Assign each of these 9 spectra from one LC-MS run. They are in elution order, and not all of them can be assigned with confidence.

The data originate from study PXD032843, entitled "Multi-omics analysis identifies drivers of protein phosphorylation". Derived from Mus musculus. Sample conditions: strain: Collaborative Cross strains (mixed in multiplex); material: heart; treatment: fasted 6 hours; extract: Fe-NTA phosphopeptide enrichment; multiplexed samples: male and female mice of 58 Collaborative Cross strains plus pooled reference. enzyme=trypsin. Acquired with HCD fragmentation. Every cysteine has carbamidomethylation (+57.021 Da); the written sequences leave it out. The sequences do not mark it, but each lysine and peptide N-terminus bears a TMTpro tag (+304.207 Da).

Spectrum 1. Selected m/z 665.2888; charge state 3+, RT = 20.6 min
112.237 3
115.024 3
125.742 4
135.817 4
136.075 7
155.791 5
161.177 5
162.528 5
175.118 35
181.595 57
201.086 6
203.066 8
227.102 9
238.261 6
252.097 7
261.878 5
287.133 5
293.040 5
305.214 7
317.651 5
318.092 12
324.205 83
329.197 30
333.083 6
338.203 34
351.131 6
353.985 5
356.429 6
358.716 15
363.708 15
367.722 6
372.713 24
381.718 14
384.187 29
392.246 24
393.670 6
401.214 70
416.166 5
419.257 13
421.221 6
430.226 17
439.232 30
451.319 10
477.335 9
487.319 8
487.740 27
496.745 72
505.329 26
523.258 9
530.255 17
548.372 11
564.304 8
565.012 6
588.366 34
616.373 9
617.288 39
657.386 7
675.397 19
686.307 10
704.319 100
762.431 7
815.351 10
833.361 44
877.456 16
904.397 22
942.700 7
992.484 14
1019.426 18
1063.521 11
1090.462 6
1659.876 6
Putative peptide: SLT[Phospho]SSDDAESSEPER
Reliability: 45%
Competing matches: SLTS[Phospho]SDDAESSEPER, 45%
Protein's organism: Mus musculus
Precursor neutral mass: 1992.845 Da
Matched peaks, taking the likeliest candidate: 175.118 is y1, 201.086 is internal-AE, 203.066 is internal-SD, 227.102 is internal-EP, 287.133 is y2-NH3, 305.214 is cleaved tag, 318.092 is internal-SDD, 384.187 is y3-NH3, 392.246 is b1, 401.214 is y3, 477.335 is a2, 487.319 is b2-H2O, 505.329 is b2, 530.255 is y4, 588.366 is b3-H3PO4, 617.288 is y5, 675.397 is b4-H3PO4, 686.307 is y6-H2O, 704.319 is y6, 762.431 is b5-H3PO4, 815.351 is y7-H2O, 833.361 is y7, 877.456 is b6-H3PO4, 904.397 is y8, 992.484 is b7-H3PO4, 1019.426 is y9, 1063.521 is b8-H3PO4, 1090.462 is b7

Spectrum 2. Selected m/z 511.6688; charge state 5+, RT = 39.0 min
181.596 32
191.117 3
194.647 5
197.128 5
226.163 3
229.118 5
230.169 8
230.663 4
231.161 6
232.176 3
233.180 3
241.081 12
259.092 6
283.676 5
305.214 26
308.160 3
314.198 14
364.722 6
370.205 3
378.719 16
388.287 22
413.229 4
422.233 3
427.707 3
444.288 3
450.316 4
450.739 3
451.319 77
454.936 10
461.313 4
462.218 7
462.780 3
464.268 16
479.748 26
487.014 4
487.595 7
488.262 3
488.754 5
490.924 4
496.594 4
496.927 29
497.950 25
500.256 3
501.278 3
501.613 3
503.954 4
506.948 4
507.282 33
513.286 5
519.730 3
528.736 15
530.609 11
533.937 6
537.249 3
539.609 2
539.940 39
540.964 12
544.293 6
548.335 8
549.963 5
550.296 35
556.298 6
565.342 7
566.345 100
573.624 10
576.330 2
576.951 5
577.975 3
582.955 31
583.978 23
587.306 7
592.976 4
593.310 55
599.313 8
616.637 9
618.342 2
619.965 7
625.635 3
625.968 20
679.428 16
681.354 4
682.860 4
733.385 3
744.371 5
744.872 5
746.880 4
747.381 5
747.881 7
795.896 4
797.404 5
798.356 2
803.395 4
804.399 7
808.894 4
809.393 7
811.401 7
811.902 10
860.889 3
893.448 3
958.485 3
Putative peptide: RPS[Phospho]ESDKEEELDK
Reliability: 99%
Calculated mass: 2553.3145 Da
Explained intensity: 46%
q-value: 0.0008
Protein's organism: Mus musculus
Precursor neutral mass: 2553.308 Da
Order not fixed by the main ion series: P2-E4, S5-D6
Matched peaks: 226.163 is y1^2, 229.118 is internal-LD, 231.161 is b1^2, 241.081 is internal-EE-H2O, 259.092 is internal-EE, 283.676 is y2^2, 305.214 is cleaved tag, 314.198 is b3-H3PO4^2, 378.719 is b4-H3PO4^2, 422.233 is b5-H3PO4^2, 427.707 is b4^2, 451.319 is y1, 461.313 is b1, 462.218 is b5-H2O^2, 479.748 is b6-H3PO4^2, 496.927 is b7^3, 519.730 is b6-H2O^2, 528.736 is b6^2, 539.940 is b8^3, 548.335 is y2-H2O, 566.345 is y2, 582.955 is b9^3, 625.968 is b10^3, 679.428 is y3, 958.485 is b6-H3PO4

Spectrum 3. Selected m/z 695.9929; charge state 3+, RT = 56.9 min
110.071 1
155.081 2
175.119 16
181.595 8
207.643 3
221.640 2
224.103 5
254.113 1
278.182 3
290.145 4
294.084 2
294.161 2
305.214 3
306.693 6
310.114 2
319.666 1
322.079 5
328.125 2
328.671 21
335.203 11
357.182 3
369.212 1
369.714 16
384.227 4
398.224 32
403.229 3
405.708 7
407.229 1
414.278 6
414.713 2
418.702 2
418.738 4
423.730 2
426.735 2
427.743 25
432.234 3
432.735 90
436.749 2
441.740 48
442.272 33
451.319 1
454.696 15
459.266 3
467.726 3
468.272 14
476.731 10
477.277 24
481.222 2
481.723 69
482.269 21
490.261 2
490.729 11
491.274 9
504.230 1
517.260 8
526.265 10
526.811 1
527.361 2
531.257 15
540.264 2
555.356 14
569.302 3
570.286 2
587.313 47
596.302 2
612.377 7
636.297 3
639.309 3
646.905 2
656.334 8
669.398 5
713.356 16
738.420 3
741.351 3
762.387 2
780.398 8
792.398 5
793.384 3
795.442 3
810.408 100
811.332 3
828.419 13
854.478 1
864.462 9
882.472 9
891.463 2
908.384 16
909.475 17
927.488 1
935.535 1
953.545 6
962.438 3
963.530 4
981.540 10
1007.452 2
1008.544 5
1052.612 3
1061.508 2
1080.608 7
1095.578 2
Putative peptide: HLGGS[Phospho]GSVVPGS[Phospho]PSLDR
Reliability: 99%
Calculated mass: 2084.9618 Da
Explained intensity: 66%
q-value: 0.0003
Protein's organism: Mus musculus
Precursor neutral mass: 2084.957 Da
Order not fixed by the main ion series: G6-S7, G11-S12
Matched peaks: 110.071 is imm. H, 155.081 is internal-PG, 175.119 is y1, 221.640 is b1^2, 278.182 is b2^2, 290.145 is y2, 294.161 is y5^2, 305.214 is cleaved tag, 306.693 is b3^2, 322.079 is internal-PGS[Phospho], 328.671 is y6-H3PO4^2, 335.203 is b4^2, 357.182 is y7-H3PO4^2, 369.714 is b5-H3PO4^2, 398.224 is b6-H3PO4^2, 403.229 is y3, 405.708 is y8-H3PO4^2, 414.278 is a1, 418.702 is b5^2, 441.740 is b7-H3PO4^2, 442.272 is b1, 454.696 is y8^2, 481.723 is b7-H2O^2, 490.261 is y4, 490.729 is b7^2, 491.274 is b8-H3PO4^2, 504.230 is y9^2, 527.361 is a2, 531.257 is b8-H2O^2, 540.264 is b8^2, 555.356 is b2, 569.302 is y5-H2O, 570.286 is y5-NH3, 587.313 is y5, 612.377 is b3, 656.334 is y6-H3PO4, 669.398 is b4, 713.356 is y7-H3PO4, 738.420 is b5-H3PO4, 793.384 is b14-H3PO4^2, 795.442 is b6-H3PO4, 810.408 is y8-H3PO4, 811.332 is y7, 882.472 is b7-H3PO4, 908.384 is y8, 909.475 is y9-H3PO4, 962.438 is b7-H2O, 981.540 is b8-H3PO4, 1007.452 is y9, 1008.544 is y10-H3PO4, 1061.508 is b8-H2O, 1080.608 is b9-H3PO4, 1095.578 is y11-H3PO4

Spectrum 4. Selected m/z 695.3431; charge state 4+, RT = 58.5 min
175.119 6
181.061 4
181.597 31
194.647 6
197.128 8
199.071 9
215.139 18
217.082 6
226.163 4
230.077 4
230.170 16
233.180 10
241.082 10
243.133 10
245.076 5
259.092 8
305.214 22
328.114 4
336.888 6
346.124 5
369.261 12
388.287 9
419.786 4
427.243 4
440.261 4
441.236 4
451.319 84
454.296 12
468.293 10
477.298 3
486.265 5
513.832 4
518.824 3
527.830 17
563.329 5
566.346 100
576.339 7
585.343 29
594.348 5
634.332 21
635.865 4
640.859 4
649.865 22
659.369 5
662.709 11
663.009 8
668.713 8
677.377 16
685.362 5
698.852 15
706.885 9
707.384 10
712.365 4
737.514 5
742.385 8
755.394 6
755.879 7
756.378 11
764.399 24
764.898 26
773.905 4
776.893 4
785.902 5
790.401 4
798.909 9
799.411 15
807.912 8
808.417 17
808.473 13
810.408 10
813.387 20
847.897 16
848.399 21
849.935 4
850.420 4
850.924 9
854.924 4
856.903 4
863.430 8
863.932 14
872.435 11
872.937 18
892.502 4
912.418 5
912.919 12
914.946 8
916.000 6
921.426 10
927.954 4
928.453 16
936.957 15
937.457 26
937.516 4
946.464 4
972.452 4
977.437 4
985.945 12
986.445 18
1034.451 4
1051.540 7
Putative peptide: KTS[Phospho]FDENDSEELEDK
Reliability: 95%
Competing matches: KT[Phospho]SFDENDSEELEDK, 5%
Calculated mass: 2777.3466 Da
Explained intensity: 66%
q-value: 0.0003
Protein's organism: Mus musculus
Precursor neutral mass: 2777.343 Da
Order not fixed by the main ion series: S3-D5, L12-E13
Matched peaks, taking the likeliest candidate: 199.071 is internal-SE-H2O, 215.139 is internal-EL-CO, 217.082 is internal-SE, 226.163 is y1^2, 230.077 is internal-ND, 241.082 is internal-EE-H2O, 243.133 is internal-EL, 245.076 is internal-DE, 259.092 is internal-EE, 305.214 is cleaved tag, 328.114 is internal-SEE-H2O, 346.124 is internal-SEE, 369.261 is b1^2, 419.786 is b2^2, 451.319 is y1, 454.296 is b3-H3PO4^2, 527.830 is b4-H3PO4^2, 566.346 is y2, 585.343 is b5-H3PO4^2, 634.332 is b5^2, 649.865 is b6-H3PO4^2, 677.377 is y3-H2O, 698.852 is b6^2, 706.885 is b7-H3PO4^2, 707.384 is b7-H3PO4^2 13C, 737.514 is b1, 755.879 is b7^2, 756.378 is b7^2 13C, 764.399 is b8-H3PO4^2, 764.898 is b8-H3PO4^2 13C, 807.912 is b9-H3PO4^2, 808.473 is y4, 813.387 is b8^2, 847.897 is b9-H2O^2, 848.399 is b9-H2O^2 13C, 856.903 is b9^2, 872.435 is b10-H3PO4^2, 872.937 is b10-H3PO4^2 13C, 912.418 is b10-H2O^2, 912.919 is b10-NH3^2, 921.426 is b10^2, 936.957 is b11-H3PO4^2, 937.457 is b11-H3PO4^2 13C, 937.516 is y5, 977.437 is b11-NH3^2, 985.945 is b11^2, 986.445 is b11^2 13C

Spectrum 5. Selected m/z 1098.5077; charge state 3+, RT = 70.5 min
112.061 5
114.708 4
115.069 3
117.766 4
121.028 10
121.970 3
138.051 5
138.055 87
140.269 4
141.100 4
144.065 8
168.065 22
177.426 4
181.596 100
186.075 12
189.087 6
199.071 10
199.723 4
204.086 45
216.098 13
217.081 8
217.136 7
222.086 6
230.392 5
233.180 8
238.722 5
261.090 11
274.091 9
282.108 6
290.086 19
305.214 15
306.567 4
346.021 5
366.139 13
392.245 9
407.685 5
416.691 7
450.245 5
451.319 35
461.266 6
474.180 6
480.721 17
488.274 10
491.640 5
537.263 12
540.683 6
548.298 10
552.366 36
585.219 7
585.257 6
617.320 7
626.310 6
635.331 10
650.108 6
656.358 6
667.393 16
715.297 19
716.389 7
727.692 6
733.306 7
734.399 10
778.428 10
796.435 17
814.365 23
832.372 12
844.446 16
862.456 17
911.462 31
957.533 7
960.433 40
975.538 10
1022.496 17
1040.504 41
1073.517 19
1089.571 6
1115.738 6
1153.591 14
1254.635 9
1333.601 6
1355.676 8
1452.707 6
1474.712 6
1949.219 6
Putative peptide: SS[Phospho]SSVQLMESSESTNTTIEDEDTK
Reliability: 70%
Competing matches: SSS[Phospho]SVQLMESSESTNTTIEDEDTK, 30%
Protein's organism: Mus musculus
Precursor neutral mass: 3292.501 Da
Matched peaks, taking the likeliest candidate: 189.087 is internal-ST, 199.071 is internal-ES-H2O, 216.098 is internal-TN, 217.081 is internal-ES, 261.090 is internal-ME, 305.214 is cleaved tag, 392.245 is b1, 451.319 is y1, 461.266 is b2-H3PO4, 548.298 is b3-H3PO4, 552.366 is y2, 635.331 is b4-H3PO4, 667.393 is y3, 715.297 is b4-H2O, 733.306 is b4, 734.399 is b5-H3PO4, 778.428 is y4-H2O, 796.435 is y4, 814.365 is b5-H2O, 832.372 is b5, 862.456 is b6-H3PO4, 911.462 is y5, 960.433 is b6, 975.538 is b7-H3PO4, 1022.496 is y6-H2O, 1040.504 is y6, 1073.517 is b7, 1153.591 is y7, 1254.635 is y8, 1333.601 is b9, 1355.676 is y9, 1452.707 is y10-NH3

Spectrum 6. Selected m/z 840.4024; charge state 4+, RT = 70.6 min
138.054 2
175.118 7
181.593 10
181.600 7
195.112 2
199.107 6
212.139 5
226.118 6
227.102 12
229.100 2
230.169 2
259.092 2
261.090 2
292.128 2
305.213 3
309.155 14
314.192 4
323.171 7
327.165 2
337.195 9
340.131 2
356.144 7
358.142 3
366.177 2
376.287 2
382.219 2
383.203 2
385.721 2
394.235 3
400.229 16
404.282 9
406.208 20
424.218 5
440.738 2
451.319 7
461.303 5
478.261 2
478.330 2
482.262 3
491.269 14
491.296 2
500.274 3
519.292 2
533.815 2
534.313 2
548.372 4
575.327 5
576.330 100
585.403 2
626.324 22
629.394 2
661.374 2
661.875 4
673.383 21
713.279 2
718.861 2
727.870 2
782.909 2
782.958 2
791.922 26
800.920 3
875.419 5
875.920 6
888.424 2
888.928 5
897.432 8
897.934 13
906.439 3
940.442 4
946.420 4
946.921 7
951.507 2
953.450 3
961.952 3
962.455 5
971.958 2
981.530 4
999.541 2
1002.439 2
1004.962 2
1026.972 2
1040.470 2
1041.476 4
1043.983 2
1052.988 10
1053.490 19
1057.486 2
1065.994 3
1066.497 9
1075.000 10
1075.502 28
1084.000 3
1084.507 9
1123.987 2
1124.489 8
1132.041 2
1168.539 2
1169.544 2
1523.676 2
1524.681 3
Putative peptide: VGDPPQTLPEEPMEVQGAERTS[Phospho]PEPQR
Reliability: 80%
Competing matches: VGDPPQTLPEEPMEVQGAERT[Phospho]SPEPQR, 5%
Protein's organism: Mus musculus
Precursor neutral mass: 3357.580 Da
Matched peaks, taking the likeliest candidate: 175.118 is y1, 305.213 is cleaved tag, 309.155 is internal-PQT-H2O, 323.171 is internal-PPQ, 327.165 is internal-PQT, 340.131 is internal-EPM-H2O, 356.144 is internal-PEE, 358.142 is internal-EPM, 376.287 is a1, 382.219 is y3-H2O, 383.203 is y3-NH3, 400.229 is y3, 404.282 is b1, 424.218 is internal-PPQT, 461.303 is b2, 576.330 is b3, 626.324 is y5, 673.383 is b4, 713.279 is internal-PEEPME, 718.861 is y13-H3PO4^2, 897.432 is y16-H3PO4^2, 897.934 is y16-H3PO4^2 13C, 946.420 is y16^2, 946.921 is y16^2 13C, 961.952 is y17-H3PO4^2, 962.455 is y17-H3PO4^2 13C, 981.530 is b7-H2O, 999.541 is b7, 1075.000 is y19-H3PO4^2, 1123.987 is y19^2

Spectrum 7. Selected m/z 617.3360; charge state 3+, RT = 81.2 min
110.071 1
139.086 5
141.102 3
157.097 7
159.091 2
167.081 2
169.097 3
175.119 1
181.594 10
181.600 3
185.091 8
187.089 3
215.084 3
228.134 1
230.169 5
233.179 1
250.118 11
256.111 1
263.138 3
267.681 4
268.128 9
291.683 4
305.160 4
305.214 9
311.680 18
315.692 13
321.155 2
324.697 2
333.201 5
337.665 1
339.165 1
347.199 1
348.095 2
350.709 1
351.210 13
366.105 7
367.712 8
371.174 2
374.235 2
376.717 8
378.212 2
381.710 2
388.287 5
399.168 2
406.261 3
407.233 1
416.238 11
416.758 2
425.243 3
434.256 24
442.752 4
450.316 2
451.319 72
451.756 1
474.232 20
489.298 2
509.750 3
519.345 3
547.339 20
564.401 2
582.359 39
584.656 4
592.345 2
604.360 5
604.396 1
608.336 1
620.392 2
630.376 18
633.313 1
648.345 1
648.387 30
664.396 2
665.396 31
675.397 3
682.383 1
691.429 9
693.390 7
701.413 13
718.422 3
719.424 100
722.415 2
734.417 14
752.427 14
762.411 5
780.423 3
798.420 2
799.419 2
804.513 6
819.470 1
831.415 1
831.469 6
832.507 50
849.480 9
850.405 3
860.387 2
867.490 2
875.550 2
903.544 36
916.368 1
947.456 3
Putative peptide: EITALAPST[Phospho]MK
Reliability: 98%
Calculated mass: 1848.9917 Da
Explained intensity: 70%
Precursor neutral mass: 1848.986 Da
Order not fixed by the main ion series: S8-T9
Matched peaks: 141.102 is internal-AP-CO, 157.097 is internal-PS-CO, 167.081 is internal-PS-H2O, 169.097 is internal-AP, 185.091 is internal-PS, 291.683 is y2^2, 305.214 is cleaved tag, 333.201 is y3-H3PO4^2, 348.095 is internal-PST[Phospho]-H2O, 366.105 is internal-PST[Phospho], 376.717 is y4-H3PO4^2, 406.261 is a1, 425.243 is y5-H3PO4^2, 434.256 is b1, 451.319 is y1, 474.232 is y5^2, 509.750 is y6^2, 519.345 is a2, 547.339 is b2, 582.359 is y2, 620.392 is a3, 630.376 is b3-H2O, 648.387 is b3, 665.396 is y3-H3PO4, 691.429 is a4, 701.413 is b4-H2O, 719.424 is b4, 752.427 is y4-H3PO4, 804.513 is a5, 832.507 is b5, 849.480 is y5-H3PO4, 850.405 is y4, 875.550 is a6, 903.544 is b6, 947.456 is y5

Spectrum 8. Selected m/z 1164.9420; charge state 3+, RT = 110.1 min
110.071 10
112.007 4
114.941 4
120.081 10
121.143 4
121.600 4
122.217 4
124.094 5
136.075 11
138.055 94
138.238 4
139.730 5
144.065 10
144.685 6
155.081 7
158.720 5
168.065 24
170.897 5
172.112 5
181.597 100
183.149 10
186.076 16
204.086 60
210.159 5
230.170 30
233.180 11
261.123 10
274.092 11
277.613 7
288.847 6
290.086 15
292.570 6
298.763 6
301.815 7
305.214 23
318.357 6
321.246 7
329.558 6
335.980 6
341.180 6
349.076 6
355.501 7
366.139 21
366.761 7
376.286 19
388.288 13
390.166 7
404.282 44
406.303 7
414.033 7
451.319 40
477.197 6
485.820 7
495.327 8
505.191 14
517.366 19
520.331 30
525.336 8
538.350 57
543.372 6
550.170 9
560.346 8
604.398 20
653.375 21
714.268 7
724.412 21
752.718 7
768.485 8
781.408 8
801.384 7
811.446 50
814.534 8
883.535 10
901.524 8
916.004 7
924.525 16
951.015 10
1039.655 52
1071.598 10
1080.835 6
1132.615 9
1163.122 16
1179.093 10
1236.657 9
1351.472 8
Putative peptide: VLSPLRS[Phospho]PPLLGSESPYEDFLSADSK
Reliability: 95%
Calculated mass: 3491.8086 Da
Explained intensity: 38%
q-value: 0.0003
Protein's organism: Mus musculus
Precursor neutral mass: 3491.804 Da
Order not fixed by the main ion series: P4-L5, S7-E14, S15-D19
Matched peaks: 120.081 is imm. F, 136.075 is imm. Y, 305.214 is cleaved tag, 376.286 is a1, 390.166 is internal-PYE, 404.282 is b1, 451.319 is y1, 477.197 is internal-ESPY, 485.820 is b6^2, 505.191 is internal-PYED, 517.366 is b2, 538.350 is y2, 604.398 is b3, 653.375 is y3, 724.412 is y4, 811.446 is y5, 814.534 is b5, 916.004 is b14^2, 924.525 is y6, 951.015 is b15-NH3^2, 1039.655 is b7-H3PO4, 1071.598 is y7

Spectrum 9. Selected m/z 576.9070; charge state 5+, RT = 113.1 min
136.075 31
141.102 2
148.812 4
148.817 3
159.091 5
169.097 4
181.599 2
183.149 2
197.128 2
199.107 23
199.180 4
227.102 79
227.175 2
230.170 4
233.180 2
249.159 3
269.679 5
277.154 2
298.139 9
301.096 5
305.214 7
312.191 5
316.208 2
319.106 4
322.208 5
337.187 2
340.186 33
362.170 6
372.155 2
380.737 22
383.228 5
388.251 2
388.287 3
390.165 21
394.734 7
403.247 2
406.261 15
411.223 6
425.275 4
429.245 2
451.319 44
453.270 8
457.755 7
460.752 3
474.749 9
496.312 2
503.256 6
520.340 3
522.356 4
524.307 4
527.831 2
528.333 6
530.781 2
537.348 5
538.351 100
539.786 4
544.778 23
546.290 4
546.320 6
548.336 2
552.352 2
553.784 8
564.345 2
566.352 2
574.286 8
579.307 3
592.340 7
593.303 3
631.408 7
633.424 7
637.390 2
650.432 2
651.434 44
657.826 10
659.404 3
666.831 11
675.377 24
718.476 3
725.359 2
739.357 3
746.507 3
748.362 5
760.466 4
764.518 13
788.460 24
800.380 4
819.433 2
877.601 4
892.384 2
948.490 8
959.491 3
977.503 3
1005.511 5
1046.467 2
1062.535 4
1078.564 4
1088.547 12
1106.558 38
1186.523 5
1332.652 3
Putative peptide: TWT[Phospho]LCGTPEYLAPEIILSK
Reliability: 99%
Calculated mass: 2879.5041 Da
Explained intensity: 69%
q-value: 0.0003
Precursor neutral mass: 2879.499 Da
Order not fixed by the main ion series: T3-C5, G6-A12, P13-E14
Matched peaks: 136.075 is imm. Y, 141.102 is internal-AP-CO, 159.091 is imm. W, 169.097 is internal-AP, 199.107 is internal-TP, 199.180 is internal-II-CO, 227.102 is internal-PE, 227.175 is internal-II, 249.159 is internal-YL-CO, 269.679 is y2^2, 277.154 is internal-YL, 298.139 is internal-APE, 301.096 is internal-CGT-H2O, 305.214 is cleaved tag, 319.106 is internal-CGT, 340.186 is internal-PEI, 372.155 is internal-PEY-H2O, 390.165 is internal-PEY, 406.261 is b1, 411.223 is internal-LAPE, 451.319 is y1, 453.270 is internal-PEII, 520.340 is y2-H2O, 538.351 is y2, 552.352 is y7^2, 564.345 is a2, 566.352 is internal-PEIIL, 574.286 is internal-PEYLA, 592.340 is b2, 633.424 is y3-H2O, 651.434 is y3, 675.377 is b3-H3PO4, 746.507 is y4-H2O, 764.518 is y4, 788.460 is b4-H3PO4, 877.601 is y5, 948.490 is b5-H3PO4, 1005.511 is b6-H3PO4, 1046.467 is b5, 1106.558 is b7-H3PO4, 1186.523 is b7-H2O, 1332.652 is b9-H3PO4